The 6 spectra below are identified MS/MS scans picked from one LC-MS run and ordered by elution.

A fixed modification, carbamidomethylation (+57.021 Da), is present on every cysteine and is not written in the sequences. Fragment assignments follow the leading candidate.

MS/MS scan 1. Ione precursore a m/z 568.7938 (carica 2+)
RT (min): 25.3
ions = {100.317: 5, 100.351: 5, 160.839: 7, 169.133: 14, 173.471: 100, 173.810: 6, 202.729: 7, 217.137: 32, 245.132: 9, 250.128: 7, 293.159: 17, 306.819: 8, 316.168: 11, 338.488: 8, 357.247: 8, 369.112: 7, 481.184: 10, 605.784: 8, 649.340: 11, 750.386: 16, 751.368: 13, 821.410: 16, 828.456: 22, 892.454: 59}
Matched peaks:
y(6): 649.340
y(7) +T: 750.386
y(8) +A: 821.410
y(9) +A: 892.454
b(2) +LM: 245.132
b(3) +A: 316.168
y(9)-64: 828.456
a(2): 217.137
Top candidate: LMAATM[Oxidation]LGQGK, probability 90%
Elemental formula: C47H85N13O15S2 | Monoisotopic mass: 1135.5730 Da | Precursor error: +0.1 ppm | Cleavages seen: 4 of 10 | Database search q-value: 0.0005 | Neutral mass: 1135.573 Da | Order not fixed by the main ion series: L1-M2, M6-K11

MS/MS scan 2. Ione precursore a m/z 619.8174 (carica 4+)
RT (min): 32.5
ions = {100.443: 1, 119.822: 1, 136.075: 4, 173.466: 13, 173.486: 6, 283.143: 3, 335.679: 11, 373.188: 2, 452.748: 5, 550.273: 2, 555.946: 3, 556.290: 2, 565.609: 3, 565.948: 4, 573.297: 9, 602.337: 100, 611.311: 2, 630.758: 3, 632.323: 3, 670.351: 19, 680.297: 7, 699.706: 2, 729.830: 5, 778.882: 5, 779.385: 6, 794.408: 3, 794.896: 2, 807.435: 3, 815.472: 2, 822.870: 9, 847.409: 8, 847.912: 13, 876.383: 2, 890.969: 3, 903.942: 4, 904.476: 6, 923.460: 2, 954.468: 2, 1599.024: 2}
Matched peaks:
y(6): 573.297
y(7) +P: 670.351
y(7)^2: 335.679
y(15)^2: 794.408
b(5): 632.323
b(14)^2: 778.882
b(15)^2 +H: 847.409
b(16)^2 +L: 903.942
a(2): 283.143
immonium Y: 136.075
b(14)^2 13C: 779.385
b(15)^2 13C: 847.912
Top candidate: YFAHLGSINANRPDHLPPSQGGK, probability 90%
Elemental formula: C110H166N34O32 | Monoisotopic mass: 2475.2407 Da | Precursor error: -0.1 ppm | Cleavages seen: 6 of 22 | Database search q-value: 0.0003 | Neutral mass: 2475.240 Da | Order not fixed by the main ion series: Y1-L5, G6-I8, N9-D14, P18-K23

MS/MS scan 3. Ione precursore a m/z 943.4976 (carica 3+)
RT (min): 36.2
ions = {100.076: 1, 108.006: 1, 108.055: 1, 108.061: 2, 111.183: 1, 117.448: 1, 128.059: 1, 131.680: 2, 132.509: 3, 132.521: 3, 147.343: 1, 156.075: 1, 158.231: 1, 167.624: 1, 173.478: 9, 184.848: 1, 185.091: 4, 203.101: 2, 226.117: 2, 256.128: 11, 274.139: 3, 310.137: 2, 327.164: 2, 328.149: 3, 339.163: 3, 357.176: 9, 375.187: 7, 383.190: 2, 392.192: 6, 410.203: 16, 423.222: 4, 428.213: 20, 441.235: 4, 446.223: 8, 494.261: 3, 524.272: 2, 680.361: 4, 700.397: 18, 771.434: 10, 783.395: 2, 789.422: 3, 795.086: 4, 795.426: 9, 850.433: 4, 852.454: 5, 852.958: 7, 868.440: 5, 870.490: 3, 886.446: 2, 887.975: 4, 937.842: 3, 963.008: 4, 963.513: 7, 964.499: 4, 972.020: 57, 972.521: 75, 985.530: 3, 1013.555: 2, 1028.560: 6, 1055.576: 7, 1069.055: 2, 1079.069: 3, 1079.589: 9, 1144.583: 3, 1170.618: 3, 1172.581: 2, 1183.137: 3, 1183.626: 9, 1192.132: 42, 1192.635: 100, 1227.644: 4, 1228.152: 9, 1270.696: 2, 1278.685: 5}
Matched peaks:
y(6): 700.397
y(7) +A: 771.434
y(10) +ANV: 1055.576
y(11) +D: 1170.618
y(16)^2: 852.454
y(17)^2 +A: 887.975
y(19)^2 +PA: 972.020
y(20)^2 +I: 1028.560
y(23)^2 +PET: 1192.132
y(24)^2 +A: 1227.644
b(2) +TT: 203.101
b(3) +A: 274.139
b(4) +T: 375.187
b(5) +A: 446.223
b(9): 886.446
y(19)-18^2: 963.008
y(19)-17^2: 963.513
y(23)-18^2: 1183.137
y(23)-17^2: 1183.626
b(2)-18: 185.091
b(3)-18: 256.128
b(4)-18: 357.176
b(5)-18: 428.213
b(9)-18: 868.440
internal-PET-18: 310.137
internal-PET: 328.149
internal-PETI: 441.235
y(16)^2 13C: 852.958
y(19)^2 13C: 972.521
y(23)^2 13C: 1192.635
y(24)^2 13C: 1228.152
Top candidate: TTATAPETIPAAPVHTVDANVAPVQQTK, probability 99%
Elemental formula: C123H202N34O42 | Monoisotopic mass: 2827.4716 Da | Precursor error: -0.2 ppm | Cleavages seen: 12 of 27 | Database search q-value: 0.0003 | Neutral mass: 2827.471 Da | Order not fixed by the main ion series: P6-T8, P10-A11, P13-V17, A19-V21, P23-K28

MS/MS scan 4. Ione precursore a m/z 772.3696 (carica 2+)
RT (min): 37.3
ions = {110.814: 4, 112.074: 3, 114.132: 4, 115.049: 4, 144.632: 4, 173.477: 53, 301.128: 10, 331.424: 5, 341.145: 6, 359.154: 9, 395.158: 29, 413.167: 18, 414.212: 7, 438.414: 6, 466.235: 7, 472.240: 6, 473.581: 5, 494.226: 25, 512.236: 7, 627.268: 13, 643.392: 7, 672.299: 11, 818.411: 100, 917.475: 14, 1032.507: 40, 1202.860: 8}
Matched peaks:
y(7): 818.411
y(8) +V: 917.475
y(9) +D: 1032.507
b(4): 413.167
b(5) +V: 512.236
b(6) +D: 627.268
b(4)-18: 395.158
b(5)-18: 494.226
Top candidate: [Gln->pyro-Glu]-QEATVDVPSQEMVK, probability 90%
Elemental formula: C65H106N16O25S | Monoisotopic mass: 1542.7236 Da | Precursor error: +0.7 ppm | Cleavages seen: 4 of 13 | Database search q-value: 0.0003 | Neutral mass: 1542.725 Da | Order not fixed by the main ion series: Q1-T4, P8-K14

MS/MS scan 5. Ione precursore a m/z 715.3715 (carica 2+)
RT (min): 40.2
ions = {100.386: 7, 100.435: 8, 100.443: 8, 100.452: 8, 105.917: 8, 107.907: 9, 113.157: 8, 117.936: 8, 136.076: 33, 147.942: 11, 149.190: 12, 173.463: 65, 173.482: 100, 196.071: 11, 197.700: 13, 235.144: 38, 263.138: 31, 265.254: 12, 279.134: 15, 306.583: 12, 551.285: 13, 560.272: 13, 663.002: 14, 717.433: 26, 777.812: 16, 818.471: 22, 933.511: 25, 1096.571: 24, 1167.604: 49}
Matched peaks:
y(6): 717.433
y(7) +T: 818.471
y(8) +D: 933.511
y(9) +Y: 1096.571
y(10) +A: 1167.604
b(2) +VY: 263.138
a(2): 235.144
immonium Y: 136.076
Top candidate: VYAYDTPVFVQK, probability 90%
Elemental formula: C69H100N14O19 | Monoisotopic mass: 1428.7289 Da | Precursor error: -0.3 ppm | Cleavages seen: 5 of 11 | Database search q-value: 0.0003 | Neutral mass: 1428.728 Da | Order not fixed by the main ion series: V1-Y2, P7-K12

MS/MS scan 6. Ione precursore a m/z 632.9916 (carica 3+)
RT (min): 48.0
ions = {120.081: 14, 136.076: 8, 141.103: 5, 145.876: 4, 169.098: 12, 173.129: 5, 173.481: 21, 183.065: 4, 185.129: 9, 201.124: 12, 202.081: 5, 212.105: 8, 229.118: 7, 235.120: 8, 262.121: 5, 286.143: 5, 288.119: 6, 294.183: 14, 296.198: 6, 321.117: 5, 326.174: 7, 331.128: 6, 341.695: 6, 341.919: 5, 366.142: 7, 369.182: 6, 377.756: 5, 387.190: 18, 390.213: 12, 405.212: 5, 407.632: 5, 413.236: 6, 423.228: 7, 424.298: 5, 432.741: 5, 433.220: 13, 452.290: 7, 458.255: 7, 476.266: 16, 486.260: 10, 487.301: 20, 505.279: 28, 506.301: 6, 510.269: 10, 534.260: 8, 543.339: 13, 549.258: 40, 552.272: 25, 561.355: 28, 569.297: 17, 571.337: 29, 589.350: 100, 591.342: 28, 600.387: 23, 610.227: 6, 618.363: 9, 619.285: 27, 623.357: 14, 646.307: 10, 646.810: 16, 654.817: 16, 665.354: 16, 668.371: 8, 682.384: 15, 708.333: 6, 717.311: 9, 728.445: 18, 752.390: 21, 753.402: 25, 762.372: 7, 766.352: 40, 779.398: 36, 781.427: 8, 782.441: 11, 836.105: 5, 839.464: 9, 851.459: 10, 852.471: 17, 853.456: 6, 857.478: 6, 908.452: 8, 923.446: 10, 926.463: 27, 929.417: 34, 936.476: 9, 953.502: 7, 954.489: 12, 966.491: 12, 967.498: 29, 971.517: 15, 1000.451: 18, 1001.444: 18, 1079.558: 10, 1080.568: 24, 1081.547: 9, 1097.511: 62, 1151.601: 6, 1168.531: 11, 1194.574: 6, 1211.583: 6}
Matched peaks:
y(2) +FK: 294.183
y(3) +E: 423.228
y(4) +E: 552.272
y(5) +I: 665.354
y(6) +N: 779.398
y(7) +F: 926.463
y(9) +GN: 1097.511
y(10) +N: 1211.583
y(11)^2 +P: 654.817
b(2) +HP: 235.120
b(5) +LAG: 476.266
b(6) +L: 589.350
b(9) +PNG: 857.478
b(10) +N: 971.517
b(10)^2: 486.260
y(3)-18: 405.212
y(4)-18: 534.260
y(6)-17: 762.372
y(7)-18: 908.452
y(10)-17: 1194.574
y(11)-17^2: 646.307
b(5)-18: 458.255
b(6)-18: 571.337
b(8)-18: 782.441
b(9)-18: 839.464
b(10)-18: 953.502
b(10)-17: 954.489
a(6): 561.355
internal-PLAGL: 452.290
immonium F: 120.081
Top candidate: HPLAGLPNGNFNIEEFK, probability 99%
Elemental formula: C87H129N23O25 | Monoisotopic mass: 1895.9530 Da | Precursor error: -0.0 ppm | Cleavages seen: 12 of 16 | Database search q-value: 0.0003 | Neutral mass: 1895.953 Da | Order not fixed by the main ion series: H1-P2, L3-G5, F16-K17

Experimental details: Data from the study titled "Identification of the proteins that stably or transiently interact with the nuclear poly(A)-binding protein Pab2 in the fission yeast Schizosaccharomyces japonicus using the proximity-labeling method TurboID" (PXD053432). Species sampled: Schizosaccharomyces japonicus. The study asks which proteins stably or transiently associate with the nuclear poly(A)-binding protein Pab2 in fission yeast Schizosaccharomyces japonicus, as part of work on Pab2's role in centromeric heterochromatin. Biotinylated proteins from a strain expressing Pab2-TurboID were compared with those from the untagged parental strain. Cells lysed in RIPA buffer; biotinylated proteins captured on streptavidin beads, trypsin-digested, desalted on SOLAµ plates; label-free nanoLC-MS/MS (Easy-nLC 1200, 60-min C18 gradient) on Orbitrap Fusion; MaxQuant search. The sample: material: vegetative cells; genotype: Pab2-TurboID fusion; treatment: bait: Pab2-TurboID proximity labeling; extract: streptavidin enrichment of biotinylated proteins. The digesting enzyme was trypsin. Run on Orbitrap Fusion, fragmented with HCD.